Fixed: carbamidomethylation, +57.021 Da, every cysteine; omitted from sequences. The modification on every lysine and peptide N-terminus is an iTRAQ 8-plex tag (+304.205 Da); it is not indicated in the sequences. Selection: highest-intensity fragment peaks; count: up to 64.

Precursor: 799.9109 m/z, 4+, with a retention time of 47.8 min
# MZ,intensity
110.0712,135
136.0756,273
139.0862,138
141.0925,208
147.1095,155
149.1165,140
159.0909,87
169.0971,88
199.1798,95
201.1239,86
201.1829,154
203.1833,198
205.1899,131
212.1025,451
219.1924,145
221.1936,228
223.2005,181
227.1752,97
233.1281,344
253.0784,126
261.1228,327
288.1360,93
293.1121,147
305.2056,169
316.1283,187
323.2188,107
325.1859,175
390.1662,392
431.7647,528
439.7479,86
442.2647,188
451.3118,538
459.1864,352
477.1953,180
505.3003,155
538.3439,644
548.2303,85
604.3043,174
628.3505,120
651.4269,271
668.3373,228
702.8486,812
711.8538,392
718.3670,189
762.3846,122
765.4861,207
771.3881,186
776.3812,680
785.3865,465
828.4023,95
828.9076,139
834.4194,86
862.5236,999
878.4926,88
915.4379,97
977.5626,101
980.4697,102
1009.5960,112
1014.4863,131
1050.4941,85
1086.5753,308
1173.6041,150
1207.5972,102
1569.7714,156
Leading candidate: HWHLVDDQSFPYESAAFPNLSK, 0.99
Mods: only the fixed ones; Chemical formula: C134[13C]14H214N36[15N]2O41; Mass error: -2.9 ppm; Intensity explained: 70%; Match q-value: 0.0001; Observed mass: 3195.614 Da; Termini: one end was not made by the enzyme
Peak annotations: 110.0712 -> H immonium; 136.0756 -> Y immonium; 159.0909 -> W immonium; 201.1239 -> int. LS; 212.1025 -> int. PN; 233.1281 -> int. PY-28; 261.1228 -> int. PY; 293.1121 -> int. YE; 325.1859 -> int. PNL; 390.1662 -> int. PYE; 431.7647 -> y5^2; 439.7479 -> b4^2; 442.2647 -> b1; 451.3118 -> y1; 477.1953 -> int. PYES; 505.3003 -> y6^2; 538.3439 -> y2; 548.2303 -> int. PYESA; 604.3043 -> b7^2; 628.3505 -> b2; 651.4269 -> y3; 668.3373 -> b8^2; 702.8486 -> b9-18^2; 711.8538 -> b9^2; 765.4861 -> y4; 776.3812 -> b10-18^2; 785.3865 -> b10^2; 862.5236 -> y5; 878.4926 -> b4; 915.4379 -> b12^2; 977.5626 -> b5; 1009.5960 -> y6; 1014.4863 -> b14-18^2; 1050.4941 -> b15-17^2; 1207.5972 -> b7; 1569.7714 -> b10

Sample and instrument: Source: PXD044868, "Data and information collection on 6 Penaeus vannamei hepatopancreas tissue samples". The sample was sourced from Penaeus vannamei. Sample details: material: hepatopancreas; treatment: white spot syndrome virus infection; time: 12 h post infection. Digested with trypsin. Spectra from Q Exactive HF.